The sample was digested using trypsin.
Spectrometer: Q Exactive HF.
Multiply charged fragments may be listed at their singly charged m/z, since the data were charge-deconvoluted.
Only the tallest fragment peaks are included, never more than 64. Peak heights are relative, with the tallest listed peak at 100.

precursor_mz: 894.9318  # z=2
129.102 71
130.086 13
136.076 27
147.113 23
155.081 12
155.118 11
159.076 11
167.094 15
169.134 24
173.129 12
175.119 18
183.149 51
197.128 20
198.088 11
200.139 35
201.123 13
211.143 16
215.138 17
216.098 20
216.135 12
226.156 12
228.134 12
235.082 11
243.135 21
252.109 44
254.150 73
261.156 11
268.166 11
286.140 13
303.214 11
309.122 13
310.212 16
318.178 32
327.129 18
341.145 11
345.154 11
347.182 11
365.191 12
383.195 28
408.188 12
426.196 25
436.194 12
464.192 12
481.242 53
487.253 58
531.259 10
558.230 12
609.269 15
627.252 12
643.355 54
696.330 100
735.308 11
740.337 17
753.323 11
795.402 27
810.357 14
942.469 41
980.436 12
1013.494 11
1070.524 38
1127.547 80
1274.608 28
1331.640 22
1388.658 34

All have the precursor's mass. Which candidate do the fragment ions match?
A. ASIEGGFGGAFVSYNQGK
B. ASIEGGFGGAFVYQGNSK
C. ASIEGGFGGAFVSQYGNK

It is C, ASIEGGFGGAFVSQYGNK. The b and y ion matches total 11 for A, 11 for B and 14 for C.

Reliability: almost certain, 99%
Fragment matches: 129.102 [y1-H2O], 130.086 [y1-NH3], 136.076 [Y immonium], 147.113 [y1], 159.076 [b2], 173.129 [int. SI-CO], 198.088 [int. SQ-H2O], 201.123 [int. SI], 215.138 [int. IE-CO], 216.098 [int. SQ], 243.135 [int. IE], 254.150 [b3-H2O], 261.156 [y2], 318.178 [y3], 383.195 [b4-H2O], 481.242 [y4], 696.330 [y6], 795.402 [y7], 942.469 [y8], 1013.494 [y9], 1070.524 [y10], 1127.547 [y11], 1274.608 [y12], 1331.640 [y13], 1388.658 [y14]